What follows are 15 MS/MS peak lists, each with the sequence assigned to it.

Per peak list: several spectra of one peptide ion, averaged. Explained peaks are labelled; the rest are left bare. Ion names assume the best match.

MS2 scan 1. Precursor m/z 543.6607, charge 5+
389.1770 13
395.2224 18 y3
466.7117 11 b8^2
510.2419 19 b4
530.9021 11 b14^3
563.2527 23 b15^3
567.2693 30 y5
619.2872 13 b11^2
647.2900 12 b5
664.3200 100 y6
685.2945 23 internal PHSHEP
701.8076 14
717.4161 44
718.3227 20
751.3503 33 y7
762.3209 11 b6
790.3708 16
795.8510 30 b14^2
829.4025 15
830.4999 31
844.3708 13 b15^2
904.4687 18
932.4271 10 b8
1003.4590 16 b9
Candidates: {"VWHSHDGLAPHSHEPIYSPGDFTK": 0.99}
Share of listed intensity explained: 69%
Cleavages seen: 12 of 23
Order taken from the database: V1-S4, G7-L8, P10-H11, S12-E14, I16-Y17, G20-D21, F22-K24

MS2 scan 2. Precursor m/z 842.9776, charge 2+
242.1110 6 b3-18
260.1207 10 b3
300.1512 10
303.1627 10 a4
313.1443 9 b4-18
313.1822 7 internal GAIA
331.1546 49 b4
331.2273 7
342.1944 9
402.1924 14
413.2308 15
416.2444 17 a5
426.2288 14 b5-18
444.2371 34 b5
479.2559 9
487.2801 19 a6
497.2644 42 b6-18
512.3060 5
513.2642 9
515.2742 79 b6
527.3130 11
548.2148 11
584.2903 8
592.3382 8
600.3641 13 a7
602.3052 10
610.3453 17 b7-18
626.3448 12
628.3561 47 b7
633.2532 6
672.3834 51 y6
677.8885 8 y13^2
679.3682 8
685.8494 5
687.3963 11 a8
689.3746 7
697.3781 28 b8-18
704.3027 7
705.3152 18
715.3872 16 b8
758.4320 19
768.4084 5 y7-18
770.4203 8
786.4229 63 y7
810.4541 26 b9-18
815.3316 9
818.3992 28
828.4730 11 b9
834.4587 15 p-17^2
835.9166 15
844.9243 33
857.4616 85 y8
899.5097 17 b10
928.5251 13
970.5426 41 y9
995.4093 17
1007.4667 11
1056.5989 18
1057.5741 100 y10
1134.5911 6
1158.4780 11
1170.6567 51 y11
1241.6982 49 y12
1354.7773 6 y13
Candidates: {"TTGAIAISIANPTDLVK": 0.99}
Share of listed intensity explained: 72%
Cleavages seen: 9 of 16
Order taken from the database: T1-G3, P12-K17

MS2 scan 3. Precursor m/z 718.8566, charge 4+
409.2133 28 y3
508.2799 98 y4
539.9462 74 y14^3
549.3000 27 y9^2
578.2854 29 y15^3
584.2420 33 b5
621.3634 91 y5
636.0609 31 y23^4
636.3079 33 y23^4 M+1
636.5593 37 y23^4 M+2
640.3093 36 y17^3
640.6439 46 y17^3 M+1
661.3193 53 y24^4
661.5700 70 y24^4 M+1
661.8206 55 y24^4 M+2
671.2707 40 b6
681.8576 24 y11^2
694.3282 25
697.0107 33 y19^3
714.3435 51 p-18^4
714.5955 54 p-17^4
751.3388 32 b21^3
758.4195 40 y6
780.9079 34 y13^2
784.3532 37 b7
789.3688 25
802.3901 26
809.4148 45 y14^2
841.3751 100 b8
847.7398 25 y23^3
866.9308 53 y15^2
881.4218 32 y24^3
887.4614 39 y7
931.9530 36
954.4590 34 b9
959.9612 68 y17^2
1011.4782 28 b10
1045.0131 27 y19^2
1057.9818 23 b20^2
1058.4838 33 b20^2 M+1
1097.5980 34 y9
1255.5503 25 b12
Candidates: {"VMTHDSIGLGEDGPTHQPIEHLVSFR": 0.99}
Share of listed intensity explained: 94%
Cleavages seen: 18 of 25
Protein: Transketolase, chloroplastic (Q7SIC9)
Order taken from the database: V1-M2, H4-D5, P14-T15, H16-Q17, P18-I19, S24-R26

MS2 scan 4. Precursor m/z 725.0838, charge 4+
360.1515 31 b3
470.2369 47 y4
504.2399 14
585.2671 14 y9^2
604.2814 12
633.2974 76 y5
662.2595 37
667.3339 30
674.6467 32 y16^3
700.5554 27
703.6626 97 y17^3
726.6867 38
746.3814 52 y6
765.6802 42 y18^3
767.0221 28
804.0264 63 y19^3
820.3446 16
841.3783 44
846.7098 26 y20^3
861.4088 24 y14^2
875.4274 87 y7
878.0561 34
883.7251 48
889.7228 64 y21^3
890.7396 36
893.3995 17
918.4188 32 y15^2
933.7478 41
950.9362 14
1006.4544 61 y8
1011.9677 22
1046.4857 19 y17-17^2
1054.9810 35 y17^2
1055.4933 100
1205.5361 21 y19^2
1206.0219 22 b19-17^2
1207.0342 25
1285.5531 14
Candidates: {"VMEQDWSWNRPALDYMELYHSAR": 0.99}
Share of listed intensity explained: 59%
Cleavages seen: 14 of 22
Order taken from the database: V1-M2, R10-D14, H20-R23

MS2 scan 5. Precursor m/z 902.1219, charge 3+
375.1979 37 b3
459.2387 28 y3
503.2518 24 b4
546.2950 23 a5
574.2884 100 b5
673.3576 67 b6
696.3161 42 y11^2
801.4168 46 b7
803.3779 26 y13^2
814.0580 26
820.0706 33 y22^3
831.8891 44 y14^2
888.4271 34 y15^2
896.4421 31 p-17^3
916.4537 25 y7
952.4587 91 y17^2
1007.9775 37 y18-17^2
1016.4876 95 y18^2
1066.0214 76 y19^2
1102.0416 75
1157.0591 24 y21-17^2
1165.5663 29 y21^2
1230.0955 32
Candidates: {"VFQQAVQGALGTLN[+0.9840]SC[+57.0215]LNTELHFR": 0.85, "VFQQAVQGALGTLNSC[+57.0215]LN[+0.9840]TELHFR": 0.05}
Share of listed intensity explained: 87%
Cleavages seen: 12 of 23
Order taken from the database: V1-F2, G8-A9, T12-L13, N14-L17, N18-L21, H22-R24

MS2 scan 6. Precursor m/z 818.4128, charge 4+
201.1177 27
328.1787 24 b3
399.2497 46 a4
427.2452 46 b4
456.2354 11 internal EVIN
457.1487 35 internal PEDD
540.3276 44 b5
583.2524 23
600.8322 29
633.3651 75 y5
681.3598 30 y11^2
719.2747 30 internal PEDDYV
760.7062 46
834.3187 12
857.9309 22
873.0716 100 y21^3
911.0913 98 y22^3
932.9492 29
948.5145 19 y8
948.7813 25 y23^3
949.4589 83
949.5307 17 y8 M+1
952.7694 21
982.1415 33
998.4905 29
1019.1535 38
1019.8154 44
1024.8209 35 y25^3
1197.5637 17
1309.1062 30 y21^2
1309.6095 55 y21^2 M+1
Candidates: {"VVEVINPEDDYVWVHDYHLMALPTFLR": 0.90}
Share of listed intensity explained: 61%
Cleavages seen: 8 of 26
Order taken from the database: P7-D16, Y17-L19, M20-L22, P23-R27

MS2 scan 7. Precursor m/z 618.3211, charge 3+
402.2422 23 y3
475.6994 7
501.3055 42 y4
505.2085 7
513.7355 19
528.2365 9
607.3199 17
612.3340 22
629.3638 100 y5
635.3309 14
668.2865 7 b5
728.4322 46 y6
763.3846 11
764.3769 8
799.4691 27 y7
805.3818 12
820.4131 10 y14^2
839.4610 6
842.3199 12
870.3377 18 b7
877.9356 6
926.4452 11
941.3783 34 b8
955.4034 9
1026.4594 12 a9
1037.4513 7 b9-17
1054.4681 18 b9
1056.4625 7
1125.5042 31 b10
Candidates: {"VNWMHN[+0.9840]SALAVQVLNR": 0.95}
Share of listed intensity explained: 68%
Cleavages seen: 9 of 15
Order taken from the database: V1-N2, W3-H5, N6-S7, L14-R16

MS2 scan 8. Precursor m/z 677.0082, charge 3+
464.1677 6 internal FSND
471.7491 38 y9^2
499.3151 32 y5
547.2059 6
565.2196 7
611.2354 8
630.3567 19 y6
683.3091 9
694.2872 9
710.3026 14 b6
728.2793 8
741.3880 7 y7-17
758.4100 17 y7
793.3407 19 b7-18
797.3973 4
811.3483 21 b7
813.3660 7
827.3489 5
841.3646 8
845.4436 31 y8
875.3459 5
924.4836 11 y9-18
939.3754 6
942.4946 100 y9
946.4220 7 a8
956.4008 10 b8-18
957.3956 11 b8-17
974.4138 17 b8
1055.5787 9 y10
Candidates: {"VFFSNDTYLPSQMPAALK": 0.90}
Share of listed intensity explained: 82%
Cleavages seen: 8 of 17
Order taken from the database: V1-D6, P14-K18

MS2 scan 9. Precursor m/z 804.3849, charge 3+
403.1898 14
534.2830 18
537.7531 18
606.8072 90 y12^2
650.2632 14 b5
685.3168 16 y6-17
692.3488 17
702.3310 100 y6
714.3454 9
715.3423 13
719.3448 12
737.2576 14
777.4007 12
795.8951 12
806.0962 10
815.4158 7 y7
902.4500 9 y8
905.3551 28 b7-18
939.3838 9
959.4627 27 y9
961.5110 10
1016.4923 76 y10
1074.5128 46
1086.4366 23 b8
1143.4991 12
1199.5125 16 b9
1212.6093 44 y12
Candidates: {"VYEEEWSYIPVGGSLPNTDQK": 0.90}
Share of listed intensity explained: 67%
Cleavages seen: 8 of 20
Order taken from the database: V1-E5, W6-Y8, P10-V11, P16-K21

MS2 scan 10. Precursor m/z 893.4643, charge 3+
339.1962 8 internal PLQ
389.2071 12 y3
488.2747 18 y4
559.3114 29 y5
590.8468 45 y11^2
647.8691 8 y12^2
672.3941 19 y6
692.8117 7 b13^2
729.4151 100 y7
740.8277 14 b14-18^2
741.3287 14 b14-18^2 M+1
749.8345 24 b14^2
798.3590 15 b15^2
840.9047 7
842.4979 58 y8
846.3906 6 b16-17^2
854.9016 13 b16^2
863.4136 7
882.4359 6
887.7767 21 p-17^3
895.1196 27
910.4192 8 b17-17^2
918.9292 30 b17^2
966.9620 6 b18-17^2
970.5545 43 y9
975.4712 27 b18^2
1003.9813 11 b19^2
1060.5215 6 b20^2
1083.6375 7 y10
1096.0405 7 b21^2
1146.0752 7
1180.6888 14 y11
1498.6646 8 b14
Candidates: {"VSPAIDHLDAYDSNPLQLGLAVVDR": 0.90}
Share of listed intensity explained: 91%
Cleavages seen: 10 of 24
Order taken from the database: V1-S13, V23-R25

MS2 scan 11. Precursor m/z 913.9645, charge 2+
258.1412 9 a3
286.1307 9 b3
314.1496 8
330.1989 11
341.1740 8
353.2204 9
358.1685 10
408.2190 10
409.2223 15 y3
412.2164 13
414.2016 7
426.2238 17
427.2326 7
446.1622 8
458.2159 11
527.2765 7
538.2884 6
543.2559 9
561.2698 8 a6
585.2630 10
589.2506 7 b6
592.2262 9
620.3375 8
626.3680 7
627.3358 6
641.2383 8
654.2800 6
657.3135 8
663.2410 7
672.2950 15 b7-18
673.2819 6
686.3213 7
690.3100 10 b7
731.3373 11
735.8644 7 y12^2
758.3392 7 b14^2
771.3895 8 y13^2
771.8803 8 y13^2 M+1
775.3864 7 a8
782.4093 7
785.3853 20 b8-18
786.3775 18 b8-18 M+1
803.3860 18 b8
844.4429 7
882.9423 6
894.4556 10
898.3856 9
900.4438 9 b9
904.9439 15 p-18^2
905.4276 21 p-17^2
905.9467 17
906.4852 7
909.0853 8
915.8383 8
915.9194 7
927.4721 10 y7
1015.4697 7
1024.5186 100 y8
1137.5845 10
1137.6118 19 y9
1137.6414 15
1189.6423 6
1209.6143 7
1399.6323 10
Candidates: {"VGEAMTTLPENFKPHR": 0.90}
Share of listed intensity explained: 47%
Cleavages seen: 8 of 15
Order taken from the database: V1-E3, M5-T6, E10-K13, H15-R16

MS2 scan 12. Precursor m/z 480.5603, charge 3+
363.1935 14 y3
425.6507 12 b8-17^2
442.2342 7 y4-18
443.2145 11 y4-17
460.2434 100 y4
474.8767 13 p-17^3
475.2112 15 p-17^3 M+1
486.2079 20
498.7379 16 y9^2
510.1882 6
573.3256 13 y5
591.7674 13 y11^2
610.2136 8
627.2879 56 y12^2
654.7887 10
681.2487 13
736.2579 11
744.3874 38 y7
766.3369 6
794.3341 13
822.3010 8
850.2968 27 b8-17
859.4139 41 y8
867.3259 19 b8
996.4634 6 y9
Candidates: {"WADAHDGNLPSTR": 0.99}
Share of listed intensity explained: 81%
Cleavages seen: 8 of 12
Order taken from the database: D3-A4, G7-N8, S11-R13

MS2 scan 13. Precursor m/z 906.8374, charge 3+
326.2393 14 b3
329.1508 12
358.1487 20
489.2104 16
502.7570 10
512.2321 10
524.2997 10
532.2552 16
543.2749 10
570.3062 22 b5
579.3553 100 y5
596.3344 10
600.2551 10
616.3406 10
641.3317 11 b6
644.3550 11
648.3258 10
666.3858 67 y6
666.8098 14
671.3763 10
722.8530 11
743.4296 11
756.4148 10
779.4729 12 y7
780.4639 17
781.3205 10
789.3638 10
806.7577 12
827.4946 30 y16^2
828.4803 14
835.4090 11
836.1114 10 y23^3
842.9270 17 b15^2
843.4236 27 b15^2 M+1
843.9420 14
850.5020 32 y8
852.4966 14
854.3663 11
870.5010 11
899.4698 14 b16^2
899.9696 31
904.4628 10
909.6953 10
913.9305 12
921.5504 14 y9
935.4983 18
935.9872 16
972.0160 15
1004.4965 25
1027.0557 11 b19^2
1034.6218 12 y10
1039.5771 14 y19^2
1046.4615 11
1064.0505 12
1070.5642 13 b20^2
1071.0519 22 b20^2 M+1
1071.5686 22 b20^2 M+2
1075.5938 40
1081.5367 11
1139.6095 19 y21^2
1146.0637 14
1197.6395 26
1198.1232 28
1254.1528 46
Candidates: {"VLLDEANFYGLHAQLLAALSPPPLR": 0.90}
Share of listed intensity explained: 42%
Cleavages seen: 12 of 24
Order taken from the database: V1-L2, N7-Y9, G10-L15, P21-R25

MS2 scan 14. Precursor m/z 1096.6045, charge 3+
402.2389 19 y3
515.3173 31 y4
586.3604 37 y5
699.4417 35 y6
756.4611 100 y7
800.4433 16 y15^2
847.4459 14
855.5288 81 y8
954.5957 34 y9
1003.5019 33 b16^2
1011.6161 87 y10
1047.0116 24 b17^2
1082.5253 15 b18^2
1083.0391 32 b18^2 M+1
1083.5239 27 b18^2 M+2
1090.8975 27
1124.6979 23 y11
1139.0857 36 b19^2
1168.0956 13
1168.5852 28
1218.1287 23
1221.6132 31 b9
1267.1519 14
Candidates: {"WLHFFMLFVPVTGLWMSAIGVVGLALNLR": 0.90}
Share of listed intensity explained: 85%
Cleavages seen: 13 of 28
Protein: Photosystem II D2 protein (psbD, P48184)
Order taken from the database: W1-V9, P10-L14, W15-M16, N27-R29

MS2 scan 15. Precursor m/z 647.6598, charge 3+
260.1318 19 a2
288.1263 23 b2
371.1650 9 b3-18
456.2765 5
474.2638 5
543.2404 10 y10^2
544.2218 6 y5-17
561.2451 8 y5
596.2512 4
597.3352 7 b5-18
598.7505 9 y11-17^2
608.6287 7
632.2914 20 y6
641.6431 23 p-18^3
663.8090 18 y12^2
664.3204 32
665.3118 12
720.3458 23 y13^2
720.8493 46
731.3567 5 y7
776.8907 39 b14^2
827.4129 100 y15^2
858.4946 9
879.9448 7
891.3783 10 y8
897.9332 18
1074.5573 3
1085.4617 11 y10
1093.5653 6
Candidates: {"TWTLLIQGHC[+57.0215]VAGDVDR": 0.99}
Share of listed intensity explained: 69%
Cleavages seen: 9 of 16
Order taken from the database: T1-W2, T3-L4, I6-Q7, G8-H9, G13-D14, V15-R17

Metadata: Taxonomy: Zea mays. Fragmentation = CID.